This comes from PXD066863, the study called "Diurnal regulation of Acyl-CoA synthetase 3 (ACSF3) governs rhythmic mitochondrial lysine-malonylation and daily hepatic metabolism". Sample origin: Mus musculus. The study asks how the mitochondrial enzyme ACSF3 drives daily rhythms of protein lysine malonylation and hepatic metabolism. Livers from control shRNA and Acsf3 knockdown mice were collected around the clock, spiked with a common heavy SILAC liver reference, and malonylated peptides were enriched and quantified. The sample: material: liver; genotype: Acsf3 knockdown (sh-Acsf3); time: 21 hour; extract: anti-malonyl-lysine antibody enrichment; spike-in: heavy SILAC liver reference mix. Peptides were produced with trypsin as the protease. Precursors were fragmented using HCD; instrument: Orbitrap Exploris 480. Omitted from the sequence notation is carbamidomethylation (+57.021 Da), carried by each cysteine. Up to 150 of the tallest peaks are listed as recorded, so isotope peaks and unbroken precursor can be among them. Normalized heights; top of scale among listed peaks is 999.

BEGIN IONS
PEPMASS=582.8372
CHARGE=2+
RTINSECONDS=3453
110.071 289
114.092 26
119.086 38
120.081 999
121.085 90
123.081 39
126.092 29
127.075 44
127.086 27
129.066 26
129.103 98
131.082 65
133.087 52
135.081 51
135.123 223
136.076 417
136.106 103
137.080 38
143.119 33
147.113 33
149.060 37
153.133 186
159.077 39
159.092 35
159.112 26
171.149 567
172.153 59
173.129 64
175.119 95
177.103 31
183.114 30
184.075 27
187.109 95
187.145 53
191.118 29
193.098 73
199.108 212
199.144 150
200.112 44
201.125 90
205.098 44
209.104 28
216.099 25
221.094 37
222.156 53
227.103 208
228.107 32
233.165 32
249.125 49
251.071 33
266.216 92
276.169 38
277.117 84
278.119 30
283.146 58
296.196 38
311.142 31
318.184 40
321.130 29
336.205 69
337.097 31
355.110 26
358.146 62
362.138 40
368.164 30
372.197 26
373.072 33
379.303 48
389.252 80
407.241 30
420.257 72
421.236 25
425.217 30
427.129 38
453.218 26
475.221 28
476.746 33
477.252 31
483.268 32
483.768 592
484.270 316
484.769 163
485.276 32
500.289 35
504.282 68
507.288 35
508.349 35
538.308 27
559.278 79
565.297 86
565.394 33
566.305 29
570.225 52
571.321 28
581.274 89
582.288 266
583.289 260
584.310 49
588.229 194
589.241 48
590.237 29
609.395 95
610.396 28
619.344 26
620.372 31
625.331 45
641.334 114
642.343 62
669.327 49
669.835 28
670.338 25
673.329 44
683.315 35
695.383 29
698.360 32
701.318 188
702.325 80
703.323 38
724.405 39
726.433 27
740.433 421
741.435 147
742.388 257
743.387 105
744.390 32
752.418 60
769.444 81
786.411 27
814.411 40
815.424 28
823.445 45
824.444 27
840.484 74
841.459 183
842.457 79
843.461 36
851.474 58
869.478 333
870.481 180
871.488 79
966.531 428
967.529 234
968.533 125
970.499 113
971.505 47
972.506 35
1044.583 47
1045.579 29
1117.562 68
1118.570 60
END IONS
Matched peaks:
mz,ion
153.133,y1 +K[Label:13C(6)]
266.216,y2 +L
379.303,y3 +I
508.349,y4 +E
609.395,y5 +T
740.433,y6 +M
869.478,y7 +E
966.531,y8 +P
483.768,y8²⁺
199.144,b2 +VV
296.196,b3 +P
135.123,y1-H2O
136.106,y1-NH3
851.474,y7-H2O
171.149,a2
358.146,internal PEM
362.138,internal EMT
475.221,internal MTEI
701.318,internal PEMTEI
172.153,a2 13C
484.270,y8²⁺ 13C
484.769,y8²⁺ 13C2
610.396,y5 13C
702.325,internal PEMTEI 13C
703.323,internal PEMTEI 13C2
741.435,y6 13C
870.481,y7 13C
871.488,y7 13C2
967.529,y8 13C
968.533,y8 13C2
Top candidate: VVPEMTEILK[Label:13C(6)]
Estimated confidence: 0.99
Close rivals: none found
Modifications: a heavy SILAC label on K10 | Elemental formula: C46[13C]6H91N11O16S | Calculated monoisotopic mass: 1163.6567 Da | Matched intensity: 38% | Cleavages seen: 8 of 9 | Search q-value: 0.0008 | Protein: Electron transfer flavoprotein subunit alpha, mitochondrial (Etfa, Q99LC5) | Protein positions: 322-331 | Observed mass: 1163.660 Da